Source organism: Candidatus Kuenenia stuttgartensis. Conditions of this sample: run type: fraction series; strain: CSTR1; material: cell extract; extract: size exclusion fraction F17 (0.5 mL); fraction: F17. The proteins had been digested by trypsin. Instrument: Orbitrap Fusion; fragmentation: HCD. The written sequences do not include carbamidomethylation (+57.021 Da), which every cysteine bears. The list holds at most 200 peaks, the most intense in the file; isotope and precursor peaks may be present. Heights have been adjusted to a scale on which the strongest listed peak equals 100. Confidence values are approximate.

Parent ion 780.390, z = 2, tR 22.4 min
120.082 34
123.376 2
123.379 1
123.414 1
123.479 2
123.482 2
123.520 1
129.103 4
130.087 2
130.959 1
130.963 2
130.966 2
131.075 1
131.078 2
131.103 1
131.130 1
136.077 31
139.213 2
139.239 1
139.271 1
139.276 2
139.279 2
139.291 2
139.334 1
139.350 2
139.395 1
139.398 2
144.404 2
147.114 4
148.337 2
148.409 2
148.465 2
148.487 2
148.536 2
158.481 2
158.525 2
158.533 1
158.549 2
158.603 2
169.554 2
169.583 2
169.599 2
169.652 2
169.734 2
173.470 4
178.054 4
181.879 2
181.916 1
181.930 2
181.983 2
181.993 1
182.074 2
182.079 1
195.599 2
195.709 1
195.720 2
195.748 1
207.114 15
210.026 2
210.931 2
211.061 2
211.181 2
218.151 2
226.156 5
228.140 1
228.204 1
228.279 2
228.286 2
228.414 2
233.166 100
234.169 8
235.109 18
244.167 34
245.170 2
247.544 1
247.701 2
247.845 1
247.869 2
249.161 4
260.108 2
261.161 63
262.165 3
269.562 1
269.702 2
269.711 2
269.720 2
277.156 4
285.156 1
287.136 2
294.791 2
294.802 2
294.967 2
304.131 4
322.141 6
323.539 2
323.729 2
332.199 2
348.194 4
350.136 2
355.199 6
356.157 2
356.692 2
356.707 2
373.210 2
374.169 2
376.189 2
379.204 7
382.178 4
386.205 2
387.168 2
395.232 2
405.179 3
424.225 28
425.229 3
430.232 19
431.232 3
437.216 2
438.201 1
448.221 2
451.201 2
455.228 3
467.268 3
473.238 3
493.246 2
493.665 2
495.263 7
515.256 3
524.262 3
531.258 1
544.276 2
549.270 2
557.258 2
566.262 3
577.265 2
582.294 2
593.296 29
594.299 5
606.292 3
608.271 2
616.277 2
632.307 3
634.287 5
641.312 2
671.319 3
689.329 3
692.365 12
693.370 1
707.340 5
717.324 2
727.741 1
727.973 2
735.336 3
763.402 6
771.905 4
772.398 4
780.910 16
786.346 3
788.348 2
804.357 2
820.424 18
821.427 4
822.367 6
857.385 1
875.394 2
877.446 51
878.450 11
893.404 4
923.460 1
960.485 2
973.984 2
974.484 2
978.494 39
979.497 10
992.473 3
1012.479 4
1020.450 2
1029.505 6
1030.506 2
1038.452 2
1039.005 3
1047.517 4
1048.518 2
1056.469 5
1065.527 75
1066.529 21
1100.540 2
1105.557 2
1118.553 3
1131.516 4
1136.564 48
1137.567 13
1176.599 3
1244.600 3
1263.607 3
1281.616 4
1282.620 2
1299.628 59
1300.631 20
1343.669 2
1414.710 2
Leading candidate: FIYASTGGAVYGEPK 99%
Formula: C73H106N16O22; Bond coverage: 13 of 14; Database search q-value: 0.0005; Precursor neutral mass: 1558.765 Da; Residues the ladder does not order: F1-I2
Peak identities:
a2	233.166
y11	1065.527
b2	261.161
y13	1299.628
y9	877.446
y12	1136.564
y10	978.494
imm(F)	120.082
y2	244.167
imm(Y)	136.077
y5	593.296
b3	424.225
y11 isotope	1066.529
y13 isotope	1300.631
y4	430.232
y8	820.424
int YA	235.109
int YA-CO	207.114
y12 isotope	1137.567
y6	692.365
y9 isotope	878.450
y10 isotope	979.497
a2 isotope	234.169
b4	495.263
y7	763.402
int YAS	322.141
y3-H2O	355.199
y2-H2O	226.156
y5 isotope	594.299
int YAS-H2O	304.131
y13-H2O	1281.616
y11-H2O	1047.517
y8 isotope	821.427
int IYA	348.194
int IY-CO	249.161
y1	147.114
int IY	277.156
y1-H2O	129.103
y12-H2O	1118.553
b2 isotope	262.165
y11-H2O++	524.262
a4	467.268
b3 isotope	425.229
y4 isotope	431.232
y3	373.210
y2 isotope	245.170
y10-H2O	960.485
int YGE	350.136
b5	582.294
y1-NH3	130.087
y13-H2O++	641.312
int TGGA	287.136
y11-H2O isotope	1048.518
y13-H2O isotope	1282.620
int GGAV	285.156
y6 isotope	693.370